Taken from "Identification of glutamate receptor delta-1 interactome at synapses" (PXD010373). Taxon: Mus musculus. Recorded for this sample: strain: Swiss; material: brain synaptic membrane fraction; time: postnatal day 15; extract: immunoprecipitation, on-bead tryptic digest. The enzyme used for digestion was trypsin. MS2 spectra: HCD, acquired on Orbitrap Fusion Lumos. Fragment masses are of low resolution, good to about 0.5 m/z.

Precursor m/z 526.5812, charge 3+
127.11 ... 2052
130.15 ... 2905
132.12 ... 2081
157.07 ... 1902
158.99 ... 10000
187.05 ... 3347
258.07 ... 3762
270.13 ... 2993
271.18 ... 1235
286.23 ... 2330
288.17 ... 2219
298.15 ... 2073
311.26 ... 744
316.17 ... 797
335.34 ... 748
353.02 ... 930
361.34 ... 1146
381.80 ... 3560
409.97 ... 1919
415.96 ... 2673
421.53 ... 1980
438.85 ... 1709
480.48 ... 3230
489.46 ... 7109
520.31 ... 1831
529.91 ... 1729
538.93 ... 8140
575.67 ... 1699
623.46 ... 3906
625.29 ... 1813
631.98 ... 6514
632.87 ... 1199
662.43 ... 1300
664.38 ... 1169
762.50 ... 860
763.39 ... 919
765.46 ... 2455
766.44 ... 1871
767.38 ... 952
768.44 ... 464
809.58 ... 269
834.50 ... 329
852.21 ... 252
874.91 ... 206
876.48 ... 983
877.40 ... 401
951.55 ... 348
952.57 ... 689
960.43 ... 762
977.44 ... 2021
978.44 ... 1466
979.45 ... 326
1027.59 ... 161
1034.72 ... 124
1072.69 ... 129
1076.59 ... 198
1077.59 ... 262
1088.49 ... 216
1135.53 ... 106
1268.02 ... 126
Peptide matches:
1) EWWVTNHTYWR 0.99
Mods: none; Monoisotopic mass: 1576.7211 Da; Precursor error: +0.4 ppm; Matched intensity: 53%; Bond coverage: 7 of 10; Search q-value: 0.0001; Protein's organism: Mus musculus; Precursor neutral mass: 1576.722 Da; Stretches of unproven order: E1-W2, T8-Y9, W10-R11
Fragment annotation: 158.99 -> imm W | 538.93 -> y8^2+ | 489.46 -> y7^2+ | 631.98 -> y9^2+ | 381.80 -> y5^2+ | 480.48 -> y7-H2O^2+ | 288.17 -> a2 | 298.15 -> b2-H2O | 977.44 -> y7 | 157.07 -> y1-H2O | 625.29 -> y4 | 529.91 -> y8-H2O^2+ | 438.85 -> y6^2+ | 978.44 -> y7 M+1 | 361.34 -> y2 | 876.48 -> y6 | 762.50 -> y5 | 316.17 -> b2 | 960.43 -> y7-NH3 | 877.40 -> y6 M+1 | 1076.59 -> y8